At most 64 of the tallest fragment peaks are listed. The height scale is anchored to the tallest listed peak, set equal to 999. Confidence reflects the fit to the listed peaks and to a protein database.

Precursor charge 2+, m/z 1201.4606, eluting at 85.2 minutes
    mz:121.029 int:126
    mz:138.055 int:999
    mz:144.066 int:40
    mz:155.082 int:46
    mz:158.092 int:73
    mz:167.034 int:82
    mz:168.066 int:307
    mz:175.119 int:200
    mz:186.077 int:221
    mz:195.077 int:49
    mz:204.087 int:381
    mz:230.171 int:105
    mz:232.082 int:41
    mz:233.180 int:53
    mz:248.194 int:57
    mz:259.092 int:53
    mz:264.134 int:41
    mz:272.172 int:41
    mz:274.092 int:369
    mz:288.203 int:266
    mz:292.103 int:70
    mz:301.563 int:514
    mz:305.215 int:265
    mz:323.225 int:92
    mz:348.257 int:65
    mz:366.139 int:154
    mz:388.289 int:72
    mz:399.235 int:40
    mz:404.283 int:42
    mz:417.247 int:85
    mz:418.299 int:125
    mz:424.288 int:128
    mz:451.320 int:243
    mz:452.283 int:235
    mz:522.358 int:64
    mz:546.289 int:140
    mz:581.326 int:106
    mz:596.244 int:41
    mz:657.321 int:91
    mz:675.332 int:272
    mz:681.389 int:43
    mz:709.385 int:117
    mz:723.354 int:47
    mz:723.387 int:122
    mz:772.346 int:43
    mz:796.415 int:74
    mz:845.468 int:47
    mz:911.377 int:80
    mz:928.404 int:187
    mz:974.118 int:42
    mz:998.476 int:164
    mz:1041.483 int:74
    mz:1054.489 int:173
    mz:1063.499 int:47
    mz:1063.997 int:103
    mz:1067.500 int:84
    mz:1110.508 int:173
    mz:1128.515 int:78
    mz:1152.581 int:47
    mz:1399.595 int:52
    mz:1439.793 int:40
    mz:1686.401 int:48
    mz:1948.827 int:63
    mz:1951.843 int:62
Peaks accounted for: 175.119 (y1), 288.203 (y2), 417.247 (y3), 546.289 (y4), 675.332 (y5), 452.283 (b1), 581.326 (b2), 709.385 (b3), 796.415 (b4), 998.476 (b6), 158.092 (y1-NH3), 399.235 (y3-H2O), 657.321 (y5-H2O), 772.346 (y6-H2O), 1067.500 (b7-H3PO4), 424.288 (a1), 681.389 (a3), 305.215 (intact tag)
Candidate: [+304.2071]-FEQSSDS[+79.9663]IS[+79.9663]S[+79.9663]DEEELR
Est. probability: 0.95
Molecular formula: C83[13C]7H144N21[15N]2O47P3
Calculated monoisotopic mass: 2400.8973 Da
Error: +3.9 ppm
Backbone bonds with an ion: 10 of 15
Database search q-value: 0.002
Protein: RUN domain-containing protein 3B (Rundc3b, Q6PDC0)

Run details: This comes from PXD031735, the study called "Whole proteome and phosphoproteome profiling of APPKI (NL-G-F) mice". The sample material stems from Mus musculus. Brain proteome and phosphoproteome of APP knock-in (NL-G-F) mice were profiled with TMT labelling and compared with wild type controls to understand molecular changes in amyloid pathology. Proteolysis was carried out with trypsin. The instrument in this experiment was Q Exactive HF; ions were fragmented by HCD.